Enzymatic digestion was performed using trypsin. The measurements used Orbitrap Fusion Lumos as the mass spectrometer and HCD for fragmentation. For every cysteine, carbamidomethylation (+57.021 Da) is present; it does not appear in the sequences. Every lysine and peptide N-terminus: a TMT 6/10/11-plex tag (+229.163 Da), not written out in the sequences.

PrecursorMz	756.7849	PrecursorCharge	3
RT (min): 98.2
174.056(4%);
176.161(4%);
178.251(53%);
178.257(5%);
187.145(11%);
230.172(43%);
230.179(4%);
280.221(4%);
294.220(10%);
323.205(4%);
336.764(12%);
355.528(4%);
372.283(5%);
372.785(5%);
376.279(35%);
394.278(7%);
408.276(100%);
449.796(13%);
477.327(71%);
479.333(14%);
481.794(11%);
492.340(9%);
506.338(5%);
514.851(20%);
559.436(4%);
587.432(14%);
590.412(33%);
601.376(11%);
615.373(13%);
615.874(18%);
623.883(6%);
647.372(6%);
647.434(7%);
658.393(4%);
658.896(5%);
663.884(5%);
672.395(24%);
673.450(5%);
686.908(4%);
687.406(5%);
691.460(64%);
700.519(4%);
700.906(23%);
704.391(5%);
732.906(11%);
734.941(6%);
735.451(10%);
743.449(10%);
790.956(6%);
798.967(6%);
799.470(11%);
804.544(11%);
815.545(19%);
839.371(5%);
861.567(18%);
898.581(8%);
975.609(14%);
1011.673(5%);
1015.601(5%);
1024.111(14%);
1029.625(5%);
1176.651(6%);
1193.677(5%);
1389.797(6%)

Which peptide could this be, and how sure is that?
- KIDM[+15.9949]IW[+31.9898]NGLTITK - 90%

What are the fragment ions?
376.279: y1 | 477.327: y2 | 590.412: y3 | 691.460: y4 | 804.544: y5 | 861.567: y6 | 975.609: y7 | 1193.677: y8 | 587.432: b1 | 294.220: b1^2+ | 700.519: b2 | 815.545: b3 | 408.276: b3^2+ | 481.794: b4^2+ | 647.372: b6^2+ | 704.391: b7^2+ | 732.906: b8^2+ | 673.450: y4-H2O | 1176.651: y8-NH3 | 1389.797: y10-CH4SO | 898.581: b4-CH4SO | 1011.673: b5-CH4SO | 559.436: a1 | 735.451: parent-CH4SO^3+ | 230.172: tag ion

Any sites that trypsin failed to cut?
No cut occurred after K1, so the count is 1.

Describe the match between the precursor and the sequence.
theoretical_mz=756.7795; error=+7.1 ppm.

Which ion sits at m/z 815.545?
At m/z 815.545: b3, corresponding to the first 3 residues (KID), charge 1+.

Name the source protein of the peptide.
Extracellular solute-binding protein family 3 (Dhaf_4550, B8FWQ3), residues 106 to 118.